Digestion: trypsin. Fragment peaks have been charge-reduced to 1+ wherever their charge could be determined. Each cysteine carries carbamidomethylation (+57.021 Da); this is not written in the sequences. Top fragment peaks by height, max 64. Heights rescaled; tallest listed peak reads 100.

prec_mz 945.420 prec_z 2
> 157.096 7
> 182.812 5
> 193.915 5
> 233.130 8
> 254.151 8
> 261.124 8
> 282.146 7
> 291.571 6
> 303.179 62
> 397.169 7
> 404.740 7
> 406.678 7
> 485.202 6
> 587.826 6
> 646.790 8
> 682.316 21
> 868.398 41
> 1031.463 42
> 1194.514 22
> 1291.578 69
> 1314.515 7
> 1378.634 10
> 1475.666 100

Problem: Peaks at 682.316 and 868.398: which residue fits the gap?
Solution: The separation is 186.082, consistent with tryptophan (W) at residue mass 186.079.

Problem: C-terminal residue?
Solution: It is arginine (R).

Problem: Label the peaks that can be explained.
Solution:
y2 303.179
y5 682.316
y6 868.398
y7 1031.463
y9 1291.578
y11 1475.666
b3-H2O 282.146
b4-H2O 397.169
internal PY-CO 233.130
internal PY 261.124

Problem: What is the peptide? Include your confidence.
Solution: {"EGIDPSPYYWYTDQR": 0.99}

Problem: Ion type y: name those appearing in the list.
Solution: y2, y5, y6, y7, y9 and y11.

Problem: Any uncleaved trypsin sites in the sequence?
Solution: No missed cleavages.

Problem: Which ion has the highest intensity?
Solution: The ion y11 accounts for m/z 1475.666: the last 11 residues (PSPYYWYTDQR), charge 1+.

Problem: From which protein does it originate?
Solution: Asparagine--tRNA ligase, cytoplasmic (LOC118274672, A0A2H1VNU9, Spodoptera frugiperda), residues 495 to 509; the same sequence is also encoded elsewhere (other genes: 1).